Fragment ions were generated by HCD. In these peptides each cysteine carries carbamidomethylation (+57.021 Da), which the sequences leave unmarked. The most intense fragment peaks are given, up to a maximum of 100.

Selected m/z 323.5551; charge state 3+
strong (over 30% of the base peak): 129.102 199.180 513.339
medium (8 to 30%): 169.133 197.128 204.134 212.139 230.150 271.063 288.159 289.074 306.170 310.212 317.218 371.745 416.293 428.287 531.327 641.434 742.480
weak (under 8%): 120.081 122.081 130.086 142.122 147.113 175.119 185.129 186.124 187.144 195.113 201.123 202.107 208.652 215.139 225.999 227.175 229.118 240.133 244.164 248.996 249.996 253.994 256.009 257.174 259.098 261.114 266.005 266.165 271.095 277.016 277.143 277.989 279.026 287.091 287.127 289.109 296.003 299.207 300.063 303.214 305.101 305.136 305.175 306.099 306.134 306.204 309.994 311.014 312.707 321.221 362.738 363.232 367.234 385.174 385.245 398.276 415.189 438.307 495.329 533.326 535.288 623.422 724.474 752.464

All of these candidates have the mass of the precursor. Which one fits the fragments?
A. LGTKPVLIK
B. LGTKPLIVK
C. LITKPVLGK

Chosen: C (LITKPVLGK). In terms of matched b and y ions, the counts are 3 for A, 2 for B and 11 for C.

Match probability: 99%
Peaks accounted for:
513.34  y5
129.10  y1-H2O
199.18  a2
317.22  y3
230.15  int TK
742.48  y7
204.13  y2
197.13  int PV
371.75  y7++
641.43  y6
310.21  b3-H2O
428.29  y8++
212.14  int TK-H2O
169.13  int PV-CO
147.11  y1
187.14  int IT-CO
257.17  y5++
227.18  b2
186.12  y2-H2O
215.14  int IT
321.22  y6++
367.23  int PVLG
299.21  y3-H2O
130.09  y1-NH3
312.71  y6-NH3++
363.23  y7-NH3++
724.47  y7-H2O
362.74  y7-H2O++
438.31  b4-H2O
398.28  y4-H2O